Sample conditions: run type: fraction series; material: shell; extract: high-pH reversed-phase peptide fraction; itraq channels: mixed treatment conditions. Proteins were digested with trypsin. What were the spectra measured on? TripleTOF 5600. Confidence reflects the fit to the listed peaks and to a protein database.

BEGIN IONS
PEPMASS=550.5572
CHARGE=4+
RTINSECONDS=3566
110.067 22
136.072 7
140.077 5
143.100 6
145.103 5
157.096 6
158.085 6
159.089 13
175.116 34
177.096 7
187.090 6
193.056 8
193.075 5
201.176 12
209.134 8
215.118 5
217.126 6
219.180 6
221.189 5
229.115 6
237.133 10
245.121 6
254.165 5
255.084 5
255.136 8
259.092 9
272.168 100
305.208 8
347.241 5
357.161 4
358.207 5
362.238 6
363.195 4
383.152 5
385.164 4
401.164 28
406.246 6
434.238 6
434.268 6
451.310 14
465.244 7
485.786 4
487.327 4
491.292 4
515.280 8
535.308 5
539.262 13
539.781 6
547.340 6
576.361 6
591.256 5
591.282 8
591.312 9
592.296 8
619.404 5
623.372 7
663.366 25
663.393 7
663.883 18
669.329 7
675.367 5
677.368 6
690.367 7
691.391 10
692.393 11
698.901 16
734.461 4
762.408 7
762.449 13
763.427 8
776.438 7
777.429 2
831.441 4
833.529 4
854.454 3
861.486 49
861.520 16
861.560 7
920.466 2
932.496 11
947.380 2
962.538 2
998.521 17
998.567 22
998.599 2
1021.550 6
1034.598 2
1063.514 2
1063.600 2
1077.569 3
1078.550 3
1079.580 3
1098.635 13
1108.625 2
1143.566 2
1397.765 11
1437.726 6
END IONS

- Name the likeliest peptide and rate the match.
  (+304.21)-TVADAVHVLDAIVGFDPR 0.99

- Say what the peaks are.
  [(175.116, "y1"), (272.168, "y2"), (591.282, "y5"), (690.367, "y6"), (576.361, "b3"), (691.391, "b4"), (762.408, "b5"), (861.486, "b6"), (998.567, "b7"), (663.366, "b10++"), (698.901, "b11++"), (487.327, "b2-H2O"), (663.393, "a4"), (465.244, "int. HVLD"), (110.067, "H immonium"), (305.208, "intact tag")]

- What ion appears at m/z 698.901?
  The signal at m/z 698.901 corresponds to b11++, namely the first 11 residues (TVADAVHVLDA), charge 2+.

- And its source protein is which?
  Amidase domain-containing protein (Ahy_A03g016451, A0A445E3H1), residues 257 to 274; the same sequence is also encoded elsewhere (other genes: 1).

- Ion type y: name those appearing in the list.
  y1, y2, y5 and y6.

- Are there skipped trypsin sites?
  No missed sites.